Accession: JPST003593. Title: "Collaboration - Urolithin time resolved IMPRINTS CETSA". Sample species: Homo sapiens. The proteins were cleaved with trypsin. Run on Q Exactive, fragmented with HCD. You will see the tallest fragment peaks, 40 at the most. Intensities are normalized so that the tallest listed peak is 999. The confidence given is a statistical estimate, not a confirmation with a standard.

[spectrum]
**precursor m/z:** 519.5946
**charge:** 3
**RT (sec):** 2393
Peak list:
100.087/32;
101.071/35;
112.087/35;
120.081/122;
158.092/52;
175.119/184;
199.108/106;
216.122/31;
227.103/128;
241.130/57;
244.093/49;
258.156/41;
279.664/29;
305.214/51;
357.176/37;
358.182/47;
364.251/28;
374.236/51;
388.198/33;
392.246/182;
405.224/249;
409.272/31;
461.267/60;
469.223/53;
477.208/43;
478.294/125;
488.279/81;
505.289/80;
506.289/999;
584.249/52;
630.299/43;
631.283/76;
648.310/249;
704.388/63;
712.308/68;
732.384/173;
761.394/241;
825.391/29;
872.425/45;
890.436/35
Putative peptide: [TMTpro]-SNPEIQDFM[Oxidation]R (confidence 0.99)
Calculated monoisotopic mass: 1555.7625 Da | Precursor mass error: -0.4 ppm | Intensity explained: 84% | Protein: Beta-hexosaminidase subunit alpha (HEXA, P06865) | Location: 331-340 | Organism: Homo sapiens | Observed mass: 1555.762 Da | Order not shown by the fragments: P3-E4, F8-M9
Fragment ions: 506.289 -> b2, 648.310 -> y5-CH4SO, 405.224 -> y3-CH4SO, 761.394 -> y6-CH4SO, 175.119 -> y1, 392.246 -> b1, 732.384 -> b4, 227.103 -> PE internal, 478.294 -> a2, 120.081 -> Imm-F, 199.108 -> PE-CO internal, 488.279 -> b2-H2O, 712.308 -> y5, 704.388 -> a4, 469.223 -> y3, 158.092 -> y1-NH3, 584.249 -> y4, 305.214 -> whole tag, 244.093 -> QD internal, 258.156 -> y2-CH4SO, 357.176 -> IQD internal, 101.071 -> Imm-Q, 890.436 -> y7-CH4SO, 112.087 -> Imm-R-NH3, 825.391 -> y6, 364.251 -> a1